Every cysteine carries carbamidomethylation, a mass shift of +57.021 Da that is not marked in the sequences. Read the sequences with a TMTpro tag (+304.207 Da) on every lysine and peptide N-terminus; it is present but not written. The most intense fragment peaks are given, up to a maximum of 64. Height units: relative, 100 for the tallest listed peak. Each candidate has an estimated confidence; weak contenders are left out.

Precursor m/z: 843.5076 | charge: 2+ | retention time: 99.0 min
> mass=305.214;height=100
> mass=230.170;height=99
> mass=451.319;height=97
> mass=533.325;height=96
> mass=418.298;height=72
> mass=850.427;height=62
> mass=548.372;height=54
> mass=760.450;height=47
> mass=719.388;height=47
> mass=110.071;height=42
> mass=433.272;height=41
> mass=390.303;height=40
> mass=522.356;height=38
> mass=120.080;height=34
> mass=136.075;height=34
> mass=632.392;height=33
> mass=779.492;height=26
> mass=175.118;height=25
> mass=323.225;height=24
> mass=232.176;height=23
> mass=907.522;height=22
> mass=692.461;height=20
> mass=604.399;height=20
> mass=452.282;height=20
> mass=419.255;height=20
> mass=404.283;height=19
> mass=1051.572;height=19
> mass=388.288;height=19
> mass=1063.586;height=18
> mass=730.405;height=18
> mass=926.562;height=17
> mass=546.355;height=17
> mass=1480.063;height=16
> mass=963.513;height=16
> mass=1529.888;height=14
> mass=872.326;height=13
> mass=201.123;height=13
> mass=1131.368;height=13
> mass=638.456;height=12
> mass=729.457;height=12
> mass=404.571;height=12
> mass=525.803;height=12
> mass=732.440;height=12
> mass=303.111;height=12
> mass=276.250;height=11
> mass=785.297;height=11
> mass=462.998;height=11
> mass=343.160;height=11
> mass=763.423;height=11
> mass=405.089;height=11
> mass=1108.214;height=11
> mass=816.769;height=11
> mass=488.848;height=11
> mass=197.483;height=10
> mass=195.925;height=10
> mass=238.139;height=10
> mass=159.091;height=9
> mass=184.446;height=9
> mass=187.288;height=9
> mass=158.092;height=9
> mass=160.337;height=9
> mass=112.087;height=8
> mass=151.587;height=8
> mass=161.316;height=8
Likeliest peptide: LDVQFSGLAK (99%)
Precursor mass error: -0.2 ppm
Bonds covered: 9 of 9
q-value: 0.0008
From protein: Filamin-A (Flna, Q8BTM8)
Taxon: Mus musculus
Precursor neutral mass: 1685.001 Da
Order taken from the database: none
Peak labels: imm(F) at 120.08; whole tag at 305.21; DVQ internal at 343.16; a1 at 390.30; b1 at 418.30; y1 at 451.32; y2 at 522.36; b2 at 533.33; a3 at 604.40; b3 at 632.39; y4 at 692.46; b4 at 760.45; y5 at 779.49; b5 at 907.52; y6 at 926.56; b7 at 1051.57

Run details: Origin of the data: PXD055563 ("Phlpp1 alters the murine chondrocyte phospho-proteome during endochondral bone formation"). The sample originates from Mus musculus. Sample details: material: chondrocytes; extract: total protein (unenriched); fraction: 02. The digesting enzyme was trypsin. Acquired on Orbitrap Fusion Lumos.